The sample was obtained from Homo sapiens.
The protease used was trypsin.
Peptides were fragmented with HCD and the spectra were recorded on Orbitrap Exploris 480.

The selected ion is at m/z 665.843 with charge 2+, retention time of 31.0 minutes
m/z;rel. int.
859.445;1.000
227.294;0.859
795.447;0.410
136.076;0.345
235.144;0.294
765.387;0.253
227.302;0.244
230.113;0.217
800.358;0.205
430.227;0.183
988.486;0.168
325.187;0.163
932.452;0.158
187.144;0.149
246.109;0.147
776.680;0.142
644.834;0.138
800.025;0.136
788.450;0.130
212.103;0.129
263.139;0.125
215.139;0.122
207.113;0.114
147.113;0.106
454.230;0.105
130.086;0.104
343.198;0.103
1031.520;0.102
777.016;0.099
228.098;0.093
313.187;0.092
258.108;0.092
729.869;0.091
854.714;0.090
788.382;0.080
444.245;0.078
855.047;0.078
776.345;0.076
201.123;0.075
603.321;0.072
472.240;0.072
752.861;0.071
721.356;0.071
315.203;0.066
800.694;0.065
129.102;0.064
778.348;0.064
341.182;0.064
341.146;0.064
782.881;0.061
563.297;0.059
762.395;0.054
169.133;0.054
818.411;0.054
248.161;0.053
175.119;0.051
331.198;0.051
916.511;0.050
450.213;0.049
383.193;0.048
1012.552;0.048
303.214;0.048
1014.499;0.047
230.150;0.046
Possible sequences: {"GATLEPAQLGM[+15.9949]AR": "almost certain"}
Molecular formula: C55H95N17O19S | Calculated monoisotopic mass: 1329.6711 Da | Matched intensity: 34% | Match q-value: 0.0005 | From protein: Tapasin-related protein (TAPBPL, Q9BX59) | Position in protein: 252-264 | Measured neutral mass: 1329.671 Da
Peak labels:
| m/z | ion |
|---|---|
| 175.119 | y(1) |
| 212.103 | b(3)-18 |
| 230.113 | b(3) |
| 313.187 | internal-AQL |
| 315.203 | a(4) |
| 325.187 | b(4)-18 |
| 343.198 | b(4) |
| 430.227 | y(8)(2+) |
| 444.245 | a(5) |
| 450.213 | y(4) |
| 454.230 | b(5)-18 |
| 472.240 | b(5) |
| 563.297 | y(5) |
| 762.395 | y(7) |
| 795.447 | y(8)-64 |
| 859.445 | y(8) |
| 988.486 | y(9) |